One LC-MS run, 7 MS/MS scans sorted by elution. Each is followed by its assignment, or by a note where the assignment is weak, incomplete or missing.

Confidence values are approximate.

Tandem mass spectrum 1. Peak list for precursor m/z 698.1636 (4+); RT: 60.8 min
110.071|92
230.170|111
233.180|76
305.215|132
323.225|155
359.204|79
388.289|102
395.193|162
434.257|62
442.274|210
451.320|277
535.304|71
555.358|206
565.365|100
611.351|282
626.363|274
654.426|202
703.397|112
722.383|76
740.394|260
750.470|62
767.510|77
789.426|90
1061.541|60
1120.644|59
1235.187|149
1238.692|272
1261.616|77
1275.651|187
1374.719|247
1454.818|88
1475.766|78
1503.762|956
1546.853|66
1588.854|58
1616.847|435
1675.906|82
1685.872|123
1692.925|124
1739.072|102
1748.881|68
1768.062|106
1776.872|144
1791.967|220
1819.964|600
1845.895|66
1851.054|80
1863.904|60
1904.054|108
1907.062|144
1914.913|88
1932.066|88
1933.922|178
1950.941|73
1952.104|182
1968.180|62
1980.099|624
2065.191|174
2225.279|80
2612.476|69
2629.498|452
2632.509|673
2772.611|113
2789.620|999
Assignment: unidentified

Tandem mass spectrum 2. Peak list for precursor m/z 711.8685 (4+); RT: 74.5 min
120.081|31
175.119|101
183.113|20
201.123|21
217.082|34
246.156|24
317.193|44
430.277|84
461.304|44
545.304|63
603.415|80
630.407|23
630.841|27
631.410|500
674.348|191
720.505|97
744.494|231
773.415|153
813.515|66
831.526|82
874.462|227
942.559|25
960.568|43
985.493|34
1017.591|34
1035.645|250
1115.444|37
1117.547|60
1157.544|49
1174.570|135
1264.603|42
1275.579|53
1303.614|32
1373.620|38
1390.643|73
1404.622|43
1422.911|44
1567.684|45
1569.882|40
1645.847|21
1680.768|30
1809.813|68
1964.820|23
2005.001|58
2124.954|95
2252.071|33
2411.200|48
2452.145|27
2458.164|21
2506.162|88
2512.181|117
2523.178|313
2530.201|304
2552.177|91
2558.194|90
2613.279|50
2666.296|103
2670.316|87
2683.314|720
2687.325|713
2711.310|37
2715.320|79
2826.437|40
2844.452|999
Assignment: (+304.21)-EGQGFVSEDEYLEISDIK(+304.21)R with a sodium ion in place of a proton (+21.982 Da) (unlocalised)
Match confidence: 0.40
Lower-ranked matches: none close
Fragment ions:
- y1+, 175.119
- y3+, 720.505
- y6+, 1035.645
- y10+, 1569.882
- y18+, 2411.200
- b9+, 1275.579
- b10+, 1404.622
- b11+, 1567.684
- b12+, 1680.768
- b13+, 1809.813
- b16+, 2124.954
- y14-NH3+, 2005.001
- precursor+, 2844.452
- imm F, 120.081

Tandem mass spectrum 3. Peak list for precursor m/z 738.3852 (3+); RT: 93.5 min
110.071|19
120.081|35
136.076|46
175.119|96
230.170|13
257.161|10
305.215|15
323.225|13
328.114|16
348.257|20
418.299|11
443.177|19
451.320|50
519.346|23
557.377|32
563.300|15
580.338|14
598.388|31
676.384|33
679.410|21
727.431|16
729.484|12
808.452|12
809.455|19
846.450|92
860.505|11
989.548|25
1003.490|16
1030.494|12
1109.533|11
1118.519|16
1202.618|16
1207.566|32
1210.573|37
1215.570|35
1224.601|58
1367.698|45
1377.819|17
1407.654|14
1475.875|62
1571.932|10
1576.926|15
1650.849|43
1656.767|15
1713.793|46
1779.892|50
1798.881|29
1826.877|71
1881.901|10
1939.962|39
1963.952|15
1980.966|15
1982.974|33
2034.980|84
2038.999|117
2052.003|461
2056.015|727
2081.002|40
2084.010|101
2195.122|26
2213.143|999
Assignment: (+304.21)-EELIAELQDC(+57.02)EGLIVR with a sodium ion in place of a proton (+21.982 Da) (unlocalised)
Match confidence: 0.90
Lower-ranked matches: none close
Species: Rattus norvegicus
Fragment ions:
- y1+, 175.119
- y5+, 557.377
- y7+, 846.450
- y10+, 1202.618
- y14+, 1650.849
- y15+, 1779.892
- b2+, 563.300
- b3+, 676.384
- b5+, 860.505
- b9+, 1367.698
- b11+, 1656.767
- b12+, 1713.793
- b13+, 1826.877
- b14+, 1939.962
- y2-NH3+, 257.161
- y12-NH3+, 1407.654
- a13+, 1798.881
- precursor+, 2213.143
- cleaved tag, 305.215

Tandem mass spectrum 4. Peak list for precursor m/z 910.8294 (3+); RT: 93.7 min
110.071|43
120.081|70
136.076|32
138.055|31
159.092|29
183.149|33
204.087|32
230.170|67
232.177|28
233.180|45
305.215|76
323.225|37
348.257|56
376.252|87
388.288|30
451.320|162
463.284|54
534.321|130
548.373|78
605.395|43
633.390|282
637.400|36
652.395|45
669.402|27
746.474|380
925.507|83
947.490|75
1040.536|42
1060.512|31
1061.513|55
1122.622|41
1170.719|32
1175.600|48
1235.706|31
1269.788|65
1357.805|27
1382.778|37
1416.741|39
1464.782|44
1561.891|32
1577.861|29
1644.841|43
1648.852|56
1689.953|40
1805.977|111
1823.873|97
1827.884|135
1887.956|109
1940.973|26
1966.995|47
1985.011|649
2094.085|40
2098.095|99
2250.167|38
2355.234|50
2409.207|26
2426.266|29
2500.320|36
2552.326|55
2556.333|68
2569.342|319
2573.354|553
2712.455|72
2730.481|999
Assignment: none found

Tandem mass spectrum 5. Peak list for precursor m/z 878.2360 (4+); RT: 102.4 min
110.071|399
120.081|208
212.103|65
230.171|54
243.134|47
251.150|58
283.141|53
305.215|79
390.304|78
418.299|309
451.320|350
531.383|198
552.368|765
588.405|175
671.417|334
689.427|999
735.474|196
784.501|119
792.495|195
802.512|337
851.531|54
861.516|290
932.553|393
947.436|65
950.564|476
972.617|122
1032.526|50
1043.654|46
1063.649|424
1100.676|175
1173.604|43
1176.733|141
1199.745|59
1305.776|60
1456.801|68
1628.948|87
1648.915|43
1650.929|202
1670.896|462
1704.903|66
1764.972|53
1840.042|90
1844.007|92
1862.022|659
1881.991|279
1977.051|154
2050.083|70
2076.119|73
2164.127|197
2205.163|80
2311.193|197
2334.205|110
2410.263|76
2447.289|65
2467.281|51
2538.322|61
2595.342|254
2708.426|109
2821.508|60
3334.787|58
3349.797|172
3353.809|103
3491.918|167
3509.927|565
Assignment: (+304.21)-IIGFGSALLEEVDPNPANFVGAGIIHTK(+304.21) plus a sodium ion in place of a proton (+21.982 Da), site not determined
Match confidence: 0.90
Lower-ranked matches: none close
Species: Rattus norvegicus
Fragment ions:
- y1+, 451.320
- y2+, 552.368
- y3+, 689.427
- y4+, 802.512
- y6+, 972.617
- y7+, 1043.654
- y8+, 1100.676
- y9+, 1199.745
- y13+, 1628.948
- y15+, 1840.042
- y16+, 1977.051
- y17+, 2076.119
- y18+, 2205.163
- y19+, 2334.205
- y20+, 2447.289
- b1+, 418.299
- b2+, 531.383
- b3+, 588.405
- b4+, 735.474
- b5+, 792.495
- b7+, 950.564
- b8+, 1063.649
- b9+, 1176.733
- b10+, 1305.776
- b13+, 1670.896
- b15+, 1881.991
- b17+, 2050.083
- b18+, 2164.127
- b19+, 2311.193
- b20+, 2410.263
- b21+, 2467.281
- b22+, 2538.322
- b23+, 2595.342
- b24+, 2708.426
- b25+, 2821.508
- y3-H2O+, 671.417
- y4-H2O+, 784.501
- b6-H2O+, 861.516
- b7-H2O+, 932.553
- a1+, 390.304
- precursor+, 3509.927
- int. PN, 212.103
- int. LE, 243.134
- int. IH, 251.150
- int. NPA, 283.141
- imm H, 110.071
- imm F, 120.081
- cleaved tag, 305.215

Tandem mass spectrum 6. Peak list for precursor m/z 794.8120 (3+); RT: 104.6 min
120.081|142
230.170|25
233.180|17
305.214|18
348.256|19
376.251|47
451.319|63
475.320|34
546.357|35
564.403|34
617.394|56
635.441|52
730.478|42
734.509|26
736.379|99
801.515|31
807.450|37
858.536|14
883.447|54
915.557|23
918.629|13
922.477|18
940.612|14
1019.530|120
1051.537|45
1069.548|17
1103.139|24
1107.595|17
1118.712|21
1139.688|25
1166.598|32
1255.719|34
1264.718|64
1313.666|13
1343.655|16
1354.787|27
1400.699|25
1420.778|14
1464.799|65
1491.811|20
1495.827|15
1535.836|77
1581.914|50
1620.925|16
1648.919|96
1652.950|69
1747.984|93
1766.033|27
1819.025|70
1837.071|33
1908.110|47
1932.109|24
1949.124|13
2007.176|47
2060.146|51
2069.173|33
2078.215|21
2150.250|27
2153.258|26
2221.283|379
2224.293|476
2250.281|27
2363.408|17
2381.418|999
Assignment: (+304.21)-AVAAIAGGLVDAEALVALK(+304.21) with a sodium ion in place of a proton (+21.982 Da); the site is not settled
Match confidence: 0.90
Lower-ranked matches: none close
Species: Rattus norvegicus
Fragment ions:
- y1+, 451.319
- y2+, 564.403
- y3+, 635.441
- y4+, 734.509
- y6+, 918.629
- y8+, 1118.712
- y9+, 1255.719
- y10+, 1354.787
- y13+, 1581.914
- y14+, 1652.950
- y15+, 1766.033
- y16+, 1837.071
- y17+, 1908.110
- y18+, 2007.176
- b1+, 376.251
- b2+, 475.320
- b3+, 546.357
- b4+, 617.394
- b5+, 730.478
- b6+, 801.515
- b7+, 858.536
- b8+, 915.557
- b11+, 1264.718
- b13+, 1464.799
- b14+, 1535.836
- b15+, 1648.919
- b16+, 1747.984
- b17+, 1819.025
- b18+, 1932.109
- a1+, 348.256
- a15+, 1620.925
- cleaved tag, 305.214

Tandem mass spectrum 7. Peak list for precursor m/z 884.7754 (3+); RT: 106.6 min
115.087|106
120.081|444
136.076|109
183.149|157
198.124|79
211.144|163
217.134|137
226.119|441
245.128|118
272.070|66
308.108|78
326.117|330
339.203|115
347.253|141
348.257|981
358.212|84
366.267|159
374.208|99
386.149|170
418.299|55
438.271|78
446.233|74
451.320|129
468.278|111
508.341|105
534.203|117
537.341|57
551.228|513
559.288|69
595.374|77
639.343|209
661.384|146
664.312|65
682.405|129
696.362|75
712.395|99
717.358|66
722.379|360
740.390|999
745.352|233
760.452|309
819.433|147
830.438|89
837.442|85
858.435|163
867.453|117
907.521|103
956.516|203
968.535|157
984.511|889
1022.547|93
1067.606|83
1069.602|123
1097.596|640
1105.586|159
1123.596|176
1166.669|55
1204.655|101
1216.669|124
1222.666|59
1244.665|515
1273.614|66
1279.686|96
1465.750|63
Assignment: (+304.21)-YGNTPFLFPLYGQGELPQC(+57.02)F
Match confidence: 0.99
Lower-ranked matches: none close
Modified residues: a TMTpro tag on the N-terminus and carbamidomethylation on C19
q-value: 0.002
Species: Rattus norvegicus
Termini: one end was not made by the enzyme
Fragment ions:
- y2+, 326.117
- y4+, 551.228
- y5+, 664.312
- b1+, 468.278
- b3+, 639.343
- b4+, 740.390
- b5+, 837.442
- b6+, 984.511
- b7+, 1097.596
- b8+, 1244.665
- y2-H2O+, 308.108
- y4-NH3+, 534.203
- b4-H2O+, 722.379
- b5-H2O+, 819.433
- a4+, 712.395
- a6+, 956.516
- a7+, 1069.602
- a8+, 1216.669
- int. PL-CO, 183.149
- int. PQ-CO, 198.124
- int. PL, 211.144
- int. PF-CO, 217.134
- int. PQ, 226.119
- int. PF, 245.128
- int. LPQ, 339.203
- int. PFL, 358.212
- int. PLY, 374.208
- int. PQC(+57.02), 386.149
- int. PLYGQ, 559.288
- imm F, 120.081
- imm Y, 136.076

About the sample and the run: Sampled organism(s): Rattus norvegicus. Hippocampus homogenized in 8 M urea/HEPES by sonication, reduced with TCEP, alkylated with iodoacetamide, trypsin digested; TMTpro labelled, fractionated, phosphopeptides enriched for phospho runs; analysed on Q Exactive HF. Recorded for this sample: material: hippocampus; time: aged (70 weeks old at start); tmt mix: ethanol gavage and water gavage rats; fraction: 14. Cleavage enzyme: trypsin. The instrument in this experiment was Q Exactive HF.